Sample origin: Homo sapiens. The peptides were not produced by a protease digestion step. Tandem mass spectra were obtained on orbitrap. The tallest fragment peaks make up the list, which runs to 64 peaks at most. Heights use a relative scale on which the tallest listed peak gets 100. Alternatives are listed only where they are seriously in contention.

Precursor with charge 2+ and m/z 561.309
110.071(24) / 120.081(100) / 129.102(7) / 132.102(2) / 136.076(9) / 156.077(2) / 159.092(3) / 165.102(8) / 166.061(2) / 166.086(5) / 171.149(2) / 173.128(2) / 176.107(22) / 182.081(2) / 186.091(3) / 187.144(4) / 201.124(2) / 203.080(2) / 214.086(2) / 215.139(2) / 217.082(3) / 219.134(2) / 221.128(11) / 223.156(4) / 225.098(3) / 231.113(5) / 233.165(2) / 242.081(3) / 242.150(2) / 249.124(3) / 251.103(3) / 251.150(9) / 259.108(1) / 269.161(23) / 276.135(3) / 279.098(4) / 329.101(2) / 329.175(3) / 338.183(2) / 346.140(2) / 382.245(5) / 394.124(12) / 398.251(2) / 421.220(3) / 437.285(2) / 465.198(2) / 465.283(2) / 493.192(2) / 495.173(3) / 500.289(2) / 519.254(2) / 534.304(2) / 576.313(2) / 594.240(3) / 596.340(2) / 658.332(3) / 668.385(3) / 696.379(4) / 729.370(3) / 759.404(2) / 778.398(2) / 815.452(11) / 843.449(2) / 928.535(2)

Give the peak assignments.
166.086 is y1 +F, 242.150 is b2 +IQ, 398.251 is b3 +R, 696.379 is b6 +PNS, 843.449 is b7 +F, 668.385 is a6, 815.452 is a7, 120.081 is Imm-F

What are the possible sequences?
#1 IQRPNSFLF | 90%

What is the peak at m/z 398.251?
m/z 398.251 is assigned as b3, that is, the first 3 residues (IQR), charge 1+.